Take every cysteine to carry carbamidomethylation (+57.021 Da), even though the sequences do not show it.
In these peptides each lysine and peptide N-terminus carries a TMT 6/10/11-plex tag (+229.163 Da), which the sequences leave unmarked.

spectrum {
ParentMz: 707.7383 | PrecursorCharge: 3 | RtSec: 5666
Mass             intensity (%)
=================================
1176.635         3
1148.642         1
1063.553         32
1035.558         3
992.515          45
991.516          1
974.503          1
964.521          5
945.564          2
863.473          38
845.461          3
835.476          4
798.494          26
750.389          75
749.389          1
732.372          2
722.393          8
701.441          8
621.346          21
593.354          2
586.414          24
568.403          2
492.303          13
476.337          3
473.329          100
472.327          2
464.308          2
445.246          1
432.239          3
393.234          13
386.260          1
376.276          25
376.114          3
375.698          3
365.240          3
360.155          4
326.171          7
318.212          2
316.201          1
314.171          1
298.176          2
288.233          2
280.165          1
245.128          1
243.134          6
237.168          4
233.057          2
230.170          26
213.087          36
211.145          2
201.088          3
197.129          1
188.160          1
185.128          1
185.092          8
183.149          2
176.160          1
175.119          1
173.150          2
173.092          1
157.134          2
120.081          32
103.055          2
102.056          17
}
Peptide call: YVEELEALFPDLPK, probability 99%
Modified residues: only the fixed ones | Theoretical neutral mass: 2120.1811 Da | Error: +5.6 ppm | Bond coverage: 13 of 13 | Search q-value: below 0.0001 | Source protein: Exopolyphosphatase PRUNE1 (Prune1, Q8BIW1) | Protein positions: 197-210 | Stretches of unproven order: none
Ion assignments: [(376.276, "y1"), (473.329, "y2"), (237.168, "y2++"), (586.414, "y3"), (701.441, "y4"), (798.494, "y5"), (945.564, "y6"), (393.234, "b1"), (492.303, "b2"), (621.346, "b3"), (750.389, "b4"), (863.473, "b5"), (992.515, "b6"), (1063.553, "b7"), (1176.635, "b8"), (568.403, "y3-H2O"), (732.372, "b4-H2O"), (845.461, "b5-H2O"), (974.503, "b6-H2O"), (365.240, "a1"), (464.308, "a2"), (593.354, "a3"), (722.393, "a4"), (835.476, "a5"), (964.521, "a6"), (1035.558, "a7"), (1148.642, "a8"), (157.134, "internal AL-CO"), (173.092, "internal EA-CO"), (183.149, "internal LP-CO"), (185.092, "internal PD-CO"), (185.128, "internal AL"), (201.088, "internal EA"), (211.145, "internal LP"), (213.087, "internal PD"), (243.134, "internal EL"), (245.128, "internal FP"), (314.171, "internal LEA"), (326.171, "internal PDL"), (360.155, "internal FPD"), (102.056, "imm E"), (120.081, "imm F"), (230.170, "intact tag")]

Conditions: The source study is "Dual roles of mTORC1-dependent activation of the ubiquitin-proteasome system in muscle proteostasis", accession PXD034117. organism=Mus musculus. The sample: material: skeletal muscle. Proteins were digested with trypsin. Analysis was carried out on Q Exactive HF.